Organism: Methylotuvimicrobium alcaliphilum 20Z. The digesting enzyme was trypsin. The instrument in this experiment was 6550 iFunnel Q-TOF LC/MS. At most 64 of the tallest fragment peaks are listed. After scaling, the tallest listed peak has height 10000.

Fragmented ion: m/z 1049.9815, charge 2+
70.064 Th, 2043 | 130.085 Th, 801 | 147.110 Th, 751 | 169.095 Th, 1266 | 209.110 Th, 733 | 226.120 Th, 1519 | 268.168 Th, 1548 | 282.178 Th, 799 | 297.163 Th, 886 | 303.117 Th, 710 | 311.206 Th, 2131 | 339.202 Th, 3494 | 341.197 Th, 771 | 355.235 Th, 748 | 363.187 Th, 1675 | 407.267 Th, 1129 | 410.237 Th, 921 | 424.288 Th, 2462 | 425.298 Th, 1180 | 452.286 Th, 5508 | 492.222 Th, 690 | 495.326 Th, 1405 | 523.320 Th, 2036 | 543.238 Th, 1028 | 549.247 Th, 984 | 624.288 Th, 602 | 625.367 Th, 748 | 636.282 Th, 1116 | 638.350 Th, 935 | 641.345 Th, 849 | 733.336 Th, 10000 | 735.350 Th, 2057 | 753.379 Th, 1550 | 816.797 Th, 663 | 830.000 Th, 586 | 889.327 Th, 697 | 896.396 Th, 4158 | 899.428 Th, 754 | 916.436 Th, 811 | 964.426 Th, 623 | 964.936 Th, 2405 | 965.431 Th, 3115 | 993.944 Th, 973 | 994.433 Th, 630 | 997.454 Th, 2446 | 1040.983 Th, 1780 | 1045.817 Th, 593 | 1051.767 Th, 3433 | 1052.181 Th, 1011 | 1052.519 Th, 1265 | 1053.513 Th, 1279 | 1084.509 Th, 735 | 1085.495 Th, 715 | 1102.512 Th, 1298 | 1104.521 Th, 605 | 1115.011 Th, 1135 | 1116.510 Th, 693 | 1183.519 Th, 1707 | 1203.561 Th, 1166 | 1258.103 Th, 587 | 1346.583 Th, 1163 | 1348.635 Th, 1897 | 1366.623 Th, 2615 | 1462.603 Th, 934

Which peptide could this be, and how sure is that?
1. LGPALADDYWTYPSGETDK | 0.99

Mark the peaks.
70.06: imm P | 130.09: y1-17 | 147.11: y1 | 169.10: PA internal | 268.17: b3 | 282.18: PAL internal | 311.21: a4 | 339.20: b4 | 363.19: y3 | 424.29: a5 | 452.29: b5 | 492.22: y4 | 495.33: a6 | 523.32: b6 | 549.25: y5 | 636.28: y6 | 638.35: b7 | 733.34: y7 | 753.38: b8 | 896.40: y8 | 916.44: b9 | 964.94: y17^2 | 965.43: y17^2 M+1 | 997.45: y9 | 1040.98: p-18^2 | 1084.51: b10-18 | 1102.51: b10 | 1183.52: y10 | 1203.56: b11 | 1346.58: y11 | 1348.64: b12-18 | 1366.62: b12

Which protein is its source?
Cytochrome c-L (mxaG, G4SV11), residues 91 to 109.

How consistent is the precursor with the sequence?
The expected m/z is 1049.9838, making the error -2.2 ppm.